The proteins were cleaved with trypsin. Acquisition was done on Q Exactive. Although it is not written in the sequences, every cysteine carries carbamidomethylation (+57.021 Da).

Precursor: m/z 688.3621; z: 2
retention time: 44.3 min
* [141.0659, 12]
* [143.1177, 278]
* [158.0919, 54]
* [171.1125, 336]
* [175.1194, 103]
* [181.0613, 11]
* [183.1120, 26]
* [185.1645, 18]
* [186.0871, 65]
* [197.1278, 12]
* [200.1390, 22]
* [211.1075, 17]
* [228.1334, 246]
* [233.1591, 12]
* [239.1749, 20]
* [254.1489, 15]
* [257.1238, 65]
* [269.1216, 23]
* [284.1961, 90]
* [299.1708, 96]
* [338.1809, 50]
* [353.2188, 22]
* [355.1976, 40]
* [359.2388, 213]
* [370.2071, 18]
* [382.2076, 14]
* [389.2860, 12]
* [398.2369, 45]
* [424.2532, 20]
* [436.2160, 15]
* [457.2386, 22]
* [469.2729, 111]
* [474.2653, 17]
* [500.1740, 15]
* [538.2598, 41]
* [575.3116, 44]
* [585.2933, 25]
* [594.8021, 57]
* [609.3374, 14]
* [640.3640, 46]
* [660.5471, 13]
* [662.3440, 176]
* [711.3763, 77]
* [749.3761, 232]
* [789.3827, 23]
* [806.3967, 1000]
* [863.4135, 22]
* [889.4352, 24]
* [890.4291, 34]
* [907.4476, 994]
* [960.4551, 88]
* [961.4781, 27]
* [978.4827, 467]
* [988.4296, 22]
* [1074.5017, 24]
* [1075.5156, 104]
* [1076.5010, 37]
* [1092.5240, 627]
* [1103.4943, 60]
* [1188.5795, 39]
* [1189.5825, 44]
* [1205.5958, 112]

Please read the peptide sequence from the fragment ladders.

Charge 2+ and m/z 688.3621 put the neutral mass of the precursor at 1374.710 Da.

The y ions, taken from the C-terminus, build up from water plus a proton (19.018):
y1 175.1194: +156.1016 = R
y3 359.2388: +184.1194 = a gap that could be A + L/I
y4 474.2653: +115.0265 = D
y5 575.3116: +101.0463 = T
y6 662.3440: +87.0324 = S
y7 749.3761: +87.0321 = S
y8 806.3967: +57.0206 = G
y9 907.4476: +101.0509 = T
y10 978.4827: +71.0351 = A
y11 1092.5240: +114.0413 = N
Taking the last y ion from MH+ leaves 283.19 = an unresolved gap

b ions in order from the N-terminus, measured from a proton (1.007):
b2 171.1125: +170.1052 = a gap that could be A + V, or G + L/I
b3 284.1961: +113.0836 = L/I
b4 398.2369: +114.0408 = N
b5 469.2729: +71.0360 = A

These steps get as far as {170.1052}LNATGSSTD{184.1194}R, leaving the gaps open. L stands for leucine or isoleucine, which have the same mass.

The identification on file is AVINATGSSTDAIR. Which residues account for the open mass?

The gap of 170.1052 is AV, calculated 170.106.
The gap of 184.1194 is AI, calculated 184.121.
Peptide mass: 1374.710 Da (calculated).

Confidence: 0.99
Annotated peaks: y1 at 175.1194; y3 at 359.2388; y4 at 474.2653; y5 at 575.3116; y6 at 662.3440; y7 at 749.3761; y8 at 806.3967; y9 at 907.4476; y10 at 978.4827; y11 at 1092.5240; b2 at 171.1125; b3 at 284.1961; b4 at 398.2369; b5 at 469.2729; y1-NH3 at 158.0919; y4-NH3 at 457.2386; y9-H2O at 889.4352; y12-NH3 at 1188.5795; b7-H2O at 609.3374; a2 at 143.1177; internal-NA at 186.0871; internal-IN-CO at 200.1390; internal-IN at 228.1334; internal-INA at 299.1708; y12-NH3 13C at 1189.5825